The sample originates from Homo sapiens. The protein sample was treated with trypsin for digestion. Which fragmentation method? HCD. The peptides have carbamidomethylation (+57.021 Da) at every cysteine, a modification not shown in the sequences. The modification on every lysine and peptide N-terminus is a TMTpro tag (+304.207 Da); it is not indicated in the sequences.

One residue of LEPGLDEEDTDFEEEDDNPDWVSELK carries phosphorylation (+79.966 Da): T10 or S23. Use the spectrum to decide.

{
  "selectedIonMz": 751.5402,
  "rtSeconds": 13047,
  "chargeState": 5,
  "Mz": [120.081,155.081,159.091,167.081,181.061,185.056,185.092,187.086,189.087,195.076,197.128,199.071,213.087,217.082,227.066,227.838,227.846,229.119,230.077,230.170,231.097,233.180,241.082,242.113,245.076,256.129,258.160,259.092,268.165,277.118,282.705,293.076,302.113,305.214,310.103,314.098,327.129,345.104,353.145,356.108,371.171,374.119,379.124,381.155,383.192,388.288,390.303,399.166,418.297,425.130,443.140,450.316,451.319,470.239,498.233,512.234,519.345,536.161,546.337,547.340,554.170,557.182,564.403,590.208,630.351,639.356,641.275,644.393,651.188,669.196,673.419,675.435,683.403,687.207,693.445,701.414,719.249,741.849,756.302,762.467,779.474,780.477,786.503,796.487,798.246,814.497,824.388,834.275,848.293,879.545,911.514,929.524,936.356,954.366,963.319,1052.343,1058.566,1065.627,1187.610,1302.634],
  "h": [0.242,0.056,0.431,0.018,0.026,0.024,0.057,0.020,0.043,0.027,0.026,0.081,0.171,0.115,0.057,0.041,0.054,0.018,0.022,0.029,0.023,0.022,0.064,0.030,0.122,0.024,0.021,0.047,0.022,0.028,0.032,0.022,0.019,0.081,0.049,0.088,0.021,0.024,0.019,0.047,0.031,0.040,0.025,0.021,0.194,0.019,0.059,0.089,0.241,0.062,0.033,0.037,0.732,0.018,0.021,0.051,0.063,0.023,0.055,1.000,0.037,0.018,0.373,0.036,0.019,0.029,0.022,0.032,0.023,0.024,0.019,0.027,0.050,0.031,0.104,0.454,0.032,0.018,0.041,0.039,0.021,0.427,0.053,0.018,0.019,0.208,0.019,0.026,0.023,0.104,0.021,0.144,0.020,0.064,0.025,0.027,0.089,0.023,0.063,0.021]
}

The modified site is T10, giving LEPGLDEEDT[+79.9663]DFEEEDDNPDWVSELK. Ion(s) y8++ at 639.356, y4 at 780.477 and y5 at 879.545: match for T10, no match for S23.

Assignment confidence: very strong, 99%
Fragment matches: 451.32 y1 | 564.40 y2 | 282.71 y2++ | 693.45 y3 | 780.48 y4 | 879.55 y5 | 1065.63 y6 | 639.36 y8++ | 418.30 b1 | 547.34 b2 | 644.39 b3 | 701.41 b4 | 814.50 b5 | 929.52 b6 | 1058.57 b7 | 1187.61 b8 | 1302.63 b9 | 675.44 y3-H2O | 762.47 y4-H2O | 630.35 y8-H2O++ | 683.40 b4-H2O | 796.49 b5-H2O | 911.51 b6-H2O | 390.30 a1 | 519.35 a2 | 673.42 a4 | 786.50 a5 | 155.08 internal PG | 185.09 internal PD-CO | 189.09 internal SE-CO | 199.07 internal SE-H2O | 213.09 internal PD | 217.08 internal SE | 227.07 internal DE-H2O | 229.12 internal LD | 230.08 internal DN | 231.10 internal EE-CO | 241.08 internal EE-H2O | 245.08 internal DE | 259.09 internal EE | 268.17 internal PGL | 277.12 internal FE | 302.11 internal DW | 327.13 internal DNP | 345.10 internal DDN | 356.11 internal DEE-H2O | 374.12 internal DEE | 383.19 internal PGLD | 399.17 internal PDW | 498.23 internal PDWV | 512.23 internal PGLDE | 641.28 internal PGLDEE | 120.08 imm(F) | 159.09 imm(W) | 305.21 cleaved tag